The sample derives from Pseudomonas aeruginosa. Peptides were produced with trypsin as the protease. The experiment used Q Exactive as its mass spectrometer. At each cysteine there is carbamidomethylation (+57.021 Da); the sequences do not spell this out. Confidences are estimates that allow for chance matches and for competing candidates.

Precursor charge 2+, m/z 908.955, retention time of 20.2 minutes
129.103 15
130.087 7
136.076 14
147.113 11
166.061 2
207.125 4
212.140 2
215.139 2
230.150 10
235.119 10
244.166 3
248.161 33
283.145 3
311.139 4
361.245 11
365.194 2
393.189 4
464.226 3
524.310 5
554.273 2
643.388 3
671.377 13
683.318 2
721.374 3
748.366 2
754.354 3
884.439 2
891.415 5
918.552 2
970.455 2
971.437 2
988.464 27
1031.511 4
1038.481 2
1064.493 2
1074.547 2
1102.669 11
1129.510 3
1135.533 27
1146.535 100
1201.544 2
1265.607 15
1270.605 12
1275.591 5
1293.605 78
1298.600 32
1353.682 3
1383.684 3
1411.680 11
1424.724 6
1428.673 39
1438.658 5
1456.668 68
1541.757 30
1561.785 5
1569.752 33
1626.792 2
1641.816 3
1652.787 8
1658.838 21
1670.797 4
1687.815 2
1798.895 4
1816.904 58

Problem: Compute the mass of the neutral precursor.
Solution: With 1.00728 as the proton mass, (m/z − 1.00728) × 2 = 1815.895 Da.

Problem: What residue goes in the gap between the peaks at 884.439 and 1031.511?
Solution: The residue matching the gap of 147.072 is phenylalanine (F), residue mass 147.068.

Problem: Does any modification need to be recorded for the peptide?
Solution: No, nothing to report.

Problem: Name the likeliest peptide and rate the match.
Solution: SAPHATRYFDFYITK (confidence 0.99)

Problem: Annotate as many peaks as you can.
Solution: b(10) (1146.535) | b(11) (1293.605) | b(12) (1456.668) | precursor (1816.904) | a(12) (1428.673) | y(2) (248.161) | b(13) (1569.752) | a(13) (1541.757) | y(13) (1658.838) | a(11) (1265.607) | y(1)-H2O (129.103) | immonium Y (136.076) | y(5) (671.377) | y(1) (147.113) | y(3) (361.245) | y(2)-H2O (230.150) | int PH (235.119) | b(14)-H2O (1652.787) | y(1)-NH3 (130.087) | y(11) (1424.724) | y(4) (524.310) | b(12)-H2O (1438.658) | b(11)-H2O (1275.591) | y(12) (1561.785) | b(14) (1670.797) | b(9) (1031.511) | int YF (311.139) | b(4) (393.189) | int PH-CO (207.125) | y(13)-NH3 (1641.816) | y(10) (1353.682) | int YF-CO (283.145) | b(10)-NH3 (1129.510) | b(7) (721.374) | b(5) (464.226) | int IT (215.139) | b(8) (884.439) | a(4) (365.194)

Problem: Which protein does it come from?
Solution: Chitin-binding protein CbpD (cbpD, Q9I589), residues 126 to 140.